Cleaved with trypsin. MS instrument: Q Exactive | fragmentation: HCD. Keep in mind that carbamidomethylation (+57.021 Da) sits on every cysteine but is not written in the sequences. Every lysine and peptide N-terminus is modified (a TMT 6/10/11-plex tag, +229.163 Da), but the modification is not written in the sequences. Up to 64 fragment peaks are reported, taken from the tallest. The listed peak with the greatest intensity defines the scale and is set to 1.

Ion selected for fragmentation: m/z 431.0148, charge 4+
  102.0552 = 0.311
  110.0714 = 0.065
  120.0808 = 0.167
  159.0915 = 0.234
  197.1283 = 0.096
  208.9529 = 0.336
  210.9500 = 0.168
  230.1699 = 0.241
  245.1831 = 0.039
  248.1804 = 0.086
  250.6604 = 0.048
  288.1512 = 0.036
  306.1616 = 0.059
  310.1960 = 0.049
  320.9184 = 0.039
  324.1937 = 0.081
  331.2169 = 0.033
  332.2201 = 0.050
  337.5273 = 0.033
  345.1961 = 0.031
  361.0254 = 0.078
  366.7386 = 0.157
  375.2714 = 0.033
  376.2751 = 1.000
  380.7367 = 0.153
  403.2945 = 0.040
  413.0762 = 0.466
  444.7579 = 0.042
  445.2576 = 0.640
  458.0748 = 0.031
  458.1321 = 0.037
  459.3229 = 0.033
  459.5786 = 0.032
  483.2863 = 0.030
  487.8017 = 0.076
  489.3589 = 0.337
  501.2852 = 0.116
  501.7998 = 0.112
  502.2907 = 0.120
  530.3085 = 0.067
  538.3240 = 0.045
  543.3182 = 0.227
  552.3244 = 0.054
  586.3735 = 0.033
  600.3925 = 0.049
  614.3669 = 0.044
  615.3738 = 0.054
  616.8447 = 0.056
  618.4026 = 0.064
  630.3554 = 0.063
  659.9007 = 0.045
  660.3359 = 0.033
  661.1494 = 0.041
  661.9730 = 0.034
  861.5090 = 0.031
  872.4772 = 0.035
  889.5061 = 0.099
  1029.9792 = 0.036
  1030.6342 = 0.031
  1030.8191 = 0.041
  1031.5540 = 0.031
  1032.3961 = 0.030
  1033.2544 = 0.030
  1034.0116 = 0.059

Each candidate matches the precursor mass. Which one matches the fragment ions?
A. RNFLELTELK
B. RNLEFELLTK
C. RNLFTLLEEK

Pick A, RNFLELTELK.

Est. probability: 0.99
Peak annotations:
* 102.0552 = imm. E
* 120.0808 = imm. F
* 230.1699 = whole tag
* 245.1831 = y2(2+)
* 250.6604 = b2(2+)
* 324.1937 = b3(2+)
* 376.2751 = y1
* 380.7367 = b4(2+)
* 445.2576 = b5(2+)
* 483.2863 = b2-17
* 489.3589 = y2
* 501.7998 = b6(2+)
* 543.3182 = b7-18(2+)
* 552.3244 = b7(2+)
* 600.3925 = y3-18
* 616.8447 = b8(2+)
* 618.4026 = y3
* 630.3554 = b3-17
* 861.5090 = a5
* 872.4772 = b5-17
* 889.5061 = b5